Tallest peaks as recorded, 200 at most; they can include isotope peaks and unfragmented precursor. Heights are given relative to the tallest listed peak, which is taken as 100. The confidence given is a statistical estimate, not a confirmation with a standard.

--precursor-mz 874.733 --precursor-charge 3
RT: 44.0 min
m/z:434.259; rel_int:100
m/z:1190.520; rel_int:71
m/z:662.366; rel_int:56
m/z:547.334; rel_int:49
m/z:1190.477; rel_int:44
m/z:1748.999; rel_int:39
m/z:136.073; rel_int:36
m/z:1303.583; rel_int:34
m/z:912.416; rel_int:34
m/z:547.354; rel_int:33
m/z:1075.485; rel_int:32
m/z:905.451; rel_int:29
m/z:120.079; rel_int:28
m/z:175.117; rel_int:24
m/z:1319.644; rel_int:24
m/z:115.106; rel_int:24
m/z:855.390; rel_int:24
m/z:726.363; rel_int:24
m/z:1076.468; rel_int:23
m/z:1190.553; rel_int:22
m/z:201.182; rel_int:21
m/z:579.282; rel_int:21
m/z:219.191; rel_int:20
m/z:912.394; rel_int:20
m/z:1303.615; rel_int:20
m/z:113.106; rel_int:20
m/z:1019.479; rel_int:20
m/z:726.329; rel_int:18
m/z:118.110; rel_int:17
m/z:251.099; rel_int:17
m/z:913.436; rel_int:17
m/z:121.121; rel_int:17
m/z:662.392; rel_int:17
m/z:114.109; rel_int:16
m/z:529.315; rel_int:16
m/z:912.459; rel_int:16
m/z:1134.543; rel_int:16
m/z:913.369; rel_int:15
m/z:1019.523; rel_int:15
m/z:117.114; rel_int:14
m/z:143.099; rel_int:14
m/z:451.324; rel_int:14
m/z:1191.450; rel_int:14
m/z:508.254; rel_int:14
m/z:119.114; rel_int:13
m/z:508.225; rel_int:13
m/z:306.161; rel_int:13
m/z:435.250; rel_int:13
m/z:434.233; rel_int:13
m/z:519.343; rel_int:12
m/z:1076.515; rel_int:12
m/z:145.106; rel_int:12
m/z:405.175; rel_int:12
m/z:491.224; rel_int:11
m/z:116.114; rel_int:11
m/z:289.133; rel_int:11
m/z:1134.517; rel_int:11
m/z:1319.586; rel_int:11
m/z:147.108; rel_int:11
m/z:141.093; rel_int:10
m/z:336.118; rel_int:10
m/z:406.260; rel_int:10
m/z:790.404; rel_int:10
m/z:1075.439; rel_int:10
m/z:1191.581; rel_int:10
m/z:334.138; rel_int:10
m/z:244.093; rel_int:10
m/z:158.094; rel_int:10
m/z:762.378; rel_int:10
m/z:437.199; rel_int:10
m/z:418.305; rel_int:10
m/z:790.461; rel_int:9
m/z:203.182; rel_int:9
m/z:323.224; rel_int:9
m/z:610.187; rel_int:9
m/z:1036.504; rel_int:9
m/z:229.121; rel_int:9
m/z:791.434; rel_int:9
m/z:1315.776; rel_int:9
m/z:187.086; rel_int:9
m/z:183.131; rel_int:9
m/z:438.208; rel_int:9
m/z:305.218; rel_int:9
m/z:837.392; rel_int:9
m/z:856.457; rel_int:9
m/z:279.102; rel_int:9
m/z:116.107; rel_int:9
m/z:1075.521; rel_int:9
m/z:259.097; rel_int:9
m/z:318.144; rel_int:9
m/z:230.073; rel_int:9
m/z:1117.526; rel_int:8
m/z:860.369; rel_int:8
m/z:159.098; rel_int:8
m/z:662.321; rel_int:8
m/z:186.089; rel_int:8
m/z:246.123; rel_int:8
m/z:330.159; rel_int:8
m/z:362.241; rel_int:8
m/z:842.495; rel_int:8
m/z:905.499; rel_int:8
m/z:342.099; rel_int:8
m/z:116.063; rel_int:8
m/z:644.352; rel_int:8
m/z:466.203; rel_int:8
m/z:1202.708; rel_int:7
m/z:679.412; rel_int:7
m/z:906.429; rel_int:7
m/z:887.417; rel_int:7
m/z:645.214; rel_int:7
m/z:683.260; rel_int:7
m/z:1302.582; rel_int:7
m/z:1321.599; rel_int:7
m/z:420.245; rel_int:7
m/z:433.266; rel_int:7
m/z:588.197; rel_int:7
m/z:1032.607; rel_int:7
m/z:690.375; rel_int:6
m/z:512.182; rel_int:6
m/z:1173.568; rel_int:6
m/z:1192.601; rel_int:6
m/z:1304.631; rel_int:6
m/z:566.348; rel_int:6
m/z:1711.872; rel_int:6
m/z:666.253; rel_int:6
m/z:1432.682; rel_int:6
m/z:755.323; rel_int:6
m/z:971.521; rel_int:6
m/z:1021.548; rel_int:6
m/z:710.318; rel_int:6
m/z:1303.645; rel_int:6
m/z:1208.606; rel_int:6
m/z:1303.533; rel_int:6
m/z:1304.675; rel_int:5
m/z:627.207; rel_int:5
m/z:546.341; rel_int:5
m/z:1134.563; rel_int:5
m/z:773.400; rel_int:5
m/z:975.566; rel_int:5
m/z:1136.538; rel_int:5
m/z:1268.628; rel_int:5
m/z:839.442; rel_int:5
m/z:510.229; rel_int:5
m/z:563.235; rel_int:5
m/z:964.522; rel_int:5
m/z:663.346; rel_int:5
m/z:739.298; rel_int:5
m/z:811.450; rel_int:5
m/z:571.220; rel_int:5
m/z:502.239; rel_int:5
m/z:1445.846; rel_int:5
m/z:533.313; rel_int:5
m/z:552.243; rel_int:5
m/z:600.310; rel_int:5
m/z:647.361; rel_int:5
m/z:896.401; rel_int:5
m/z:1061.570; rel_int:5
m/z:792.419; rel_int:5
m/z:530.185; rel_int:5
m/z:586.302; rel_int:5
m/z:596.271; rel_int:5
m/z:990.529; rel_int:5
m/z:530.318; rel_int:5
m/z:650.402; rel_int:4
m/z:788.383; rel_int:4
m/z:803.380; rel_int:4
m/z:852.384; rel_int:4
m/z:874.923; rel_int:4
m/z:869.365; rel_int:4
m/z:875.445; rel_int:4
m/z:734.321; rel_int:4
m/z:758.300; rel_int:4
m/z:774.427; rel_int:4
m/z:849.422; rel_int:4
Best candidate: (+304.21)-EIDQDNDGQIDYGEFAAMMR (99%)
Monoisotopic mass: 2621.1681 Da
Intensity explained: 38%
Labelled peaks: 434.259 b1, 662.366 b3, 547.334 b2, 1190.477 y10, 136.073 imm Y, 1303.583 y11, 912.416 y8, 1075.485 y9, 905.451 b5, 175.117 y1, 115.106 tag reporter, 855.390 y7, 579.282 y5, 113.106 tag reporter, 1019.479 b6, 726.329 y6, 118.110 tag reporter, 121.121 tag reporter, 114.109 tag reporter, 117.114 tag reporter, 119.114 tag reporter, 306.161 y2, 519.343 a2, 405.175 internal GEFA, 116.114 tag reporter, 289.133 y2-NH3, 1134.517 b7, 1319.586 b9, 336.118 internal DYG, 406.260 a1, 334.138 internal GEF, 158.094 y1-NH3, 437.199 y3, 116.107 tag reporter, 644.352 b3-H2O, 1302.582 b9-NH3, 1432.682 b10, 773.400 b4-NH3

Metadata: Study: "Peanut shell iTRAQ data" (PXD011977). Sample species: Arachis hypogaea. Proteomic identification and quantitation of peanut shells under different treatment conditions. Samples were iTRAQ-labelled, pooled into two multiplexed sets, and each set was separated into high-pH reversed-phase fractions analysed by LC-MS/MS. Sample details: run type: fraction series; material: shell; extract: high-pH reversed-phase peptide fraction; itraq channels: mixed treatment conditions. Digestion was done with trypsin. Source instrument: TripleTOF 5600.